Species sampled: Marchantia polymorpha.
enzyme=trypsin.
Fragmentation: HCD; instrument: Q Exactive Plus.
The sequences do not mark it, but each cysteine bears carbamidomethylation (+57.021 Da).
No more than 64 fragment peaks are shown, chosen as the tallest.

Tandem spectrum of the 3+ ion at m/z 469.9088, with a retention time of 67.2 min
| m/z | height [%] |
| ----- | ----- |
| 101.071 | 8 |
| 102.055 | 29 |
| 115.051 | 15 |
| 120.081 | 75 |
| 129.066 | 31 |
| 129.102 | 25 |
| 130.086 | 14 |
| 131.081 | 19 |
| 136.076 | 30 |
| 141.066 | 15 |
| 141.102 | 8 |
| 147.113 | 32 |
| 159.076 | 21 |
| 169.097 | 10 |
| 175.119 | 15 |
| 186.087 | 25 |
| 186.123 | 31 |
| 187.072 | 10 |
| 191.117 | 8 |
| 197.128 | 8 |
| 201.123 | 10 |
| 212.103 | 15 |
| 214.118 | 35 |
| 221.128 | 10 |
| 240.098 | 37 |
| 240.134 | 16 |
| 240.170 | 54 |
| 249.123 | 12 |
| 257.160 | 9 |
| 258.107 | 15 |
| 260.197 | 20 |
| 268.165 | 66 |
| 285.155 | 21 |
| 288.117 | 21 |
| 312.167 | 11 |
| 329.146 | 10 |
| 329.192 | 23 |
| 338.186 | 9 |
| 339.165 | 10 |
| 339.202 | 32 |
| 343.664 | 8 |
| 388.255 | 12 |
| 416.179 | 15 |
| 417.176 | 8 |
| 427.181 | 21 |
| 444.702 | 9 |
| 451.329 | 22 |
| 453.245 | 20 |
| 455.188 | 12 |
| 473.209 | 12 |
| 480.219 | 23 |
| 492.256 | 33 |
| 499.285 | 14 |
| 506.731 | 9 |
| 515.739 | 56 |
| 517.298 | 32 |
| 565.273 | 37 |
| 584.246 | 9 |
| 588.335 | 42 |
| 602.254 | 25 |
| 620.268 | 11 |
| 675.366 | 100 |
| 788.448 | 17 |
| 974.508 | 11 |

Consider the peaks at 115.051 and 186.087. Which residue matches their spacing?
Delta = 71.036; match: alanine (A) (residue mass 71.037).

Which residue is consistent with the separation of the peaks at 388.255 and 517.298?
With a residue mass of 129.043, glutamate (E) matches the gap of 129.043.

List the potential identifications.
GGAFTGEISAEQLK [99%]

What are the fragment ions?
101.07: Imm-Q
102.06: Imm-E
115.05: b2
120.08: Imm-F
129.10: y1-H2O
130.09: y1-NH3
147.11: y1
186.09: b3
260.20: y2
288.12: internal-TGE
329.15: internal-AEQ
338.19: y6²⁺
388.26: y3
416.18: internal-SAEQ
473.21: b6-H2O
499.29: y4-H2O
517.30: y4
588.34: y5
602.25: b7-H2O
620.27: b7
675.37: y6
788.45: y7
974.51: y9

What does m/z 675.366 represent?
What appears at m/z 675.366 is y6, namely the last 6 residues (SAEQLK), charge 1+.

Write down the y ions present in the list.
y1, y2, y3, y4, y5, y6, y7 and y9.

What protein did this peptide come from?
Triosephosphate isomerase (AXG93_1467s1070, A0A176WM57), residues 169 to 182; it is shared, with other genes numbering 1.

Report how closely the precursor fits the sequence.
The mass error is +0.3 ppm, as the calculated m/z is 469.9087.